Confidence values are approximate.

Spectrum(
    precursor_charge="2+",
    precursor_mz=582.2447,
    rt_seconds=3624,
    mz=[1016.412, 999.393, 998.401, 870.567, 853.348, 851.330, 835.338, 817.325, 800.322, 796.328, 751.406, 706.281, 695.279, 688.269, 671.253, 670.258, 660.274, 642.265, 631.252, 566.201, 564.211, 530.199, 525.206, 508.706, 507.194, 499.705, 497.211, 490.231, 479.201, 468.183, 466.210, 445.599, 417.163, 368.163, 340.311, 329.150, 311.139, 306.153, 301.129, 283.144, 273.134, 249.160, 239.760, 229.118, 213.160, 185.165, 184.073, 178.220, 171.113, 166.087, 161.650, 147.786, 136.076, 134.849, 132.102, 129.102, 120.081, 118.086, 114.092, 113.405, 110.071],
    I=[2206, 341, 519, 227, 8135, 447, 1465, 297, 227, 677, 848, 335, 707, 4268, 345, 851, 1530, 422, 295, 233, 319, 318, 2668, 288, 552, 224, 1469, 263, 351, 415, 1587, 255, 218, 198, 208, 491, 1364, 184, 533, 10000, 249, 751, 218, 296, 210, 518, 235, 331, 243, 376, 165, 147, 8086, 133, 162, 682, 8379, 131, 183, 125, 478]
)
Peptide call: FYGTNDHYF, near certain
Mods: none
Calculated mass: 1162.4720 Da
Error: +2.5 ppm
Cleavages seen: 7 of 8
Taxon: Homo sapiens
Neutral mass: 1162.475 Da
Order taken from the database: N5-D6
Fragment matches:
m/z 110.071: immonium H
m/z 120.081: immonium F
m/z 136.076: immonium Y
m/z 166.087: y1
m/z 273.134: internal HY-CO
m/z 283.144: a2
m/z 301.129: internal HY
m/z 311.139: b2
m/z 329.150: y2
m/z 368.163: b3
m/z 466.210: y3
m/z 468.183: internal TNDH
m/z 499.705: b8++
m/z 508.706: y8++
m/z 530.199: internal NDHY
m/z 695.279: y5
m/z 796.328: y6
m/z 817.325: b7-H2O
m/z 835.338: b7
m/z 853.348: y7
m/z 998.401: b8
m/z 999.393: y8-NH3
m/z 1016.412: y8

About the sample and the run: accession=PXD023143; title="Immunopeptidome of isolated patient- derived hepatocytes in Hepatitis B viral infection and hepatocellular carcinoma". The material is from Homo sapiens. Sample details: extract: HLA-I bound peptides (immunoprecipitation). Take into account that no protease digestion was applied to these peptides. The measurements used Orbitrap Fusion Lumos as the mass spectrometer and HCD for fragmentation.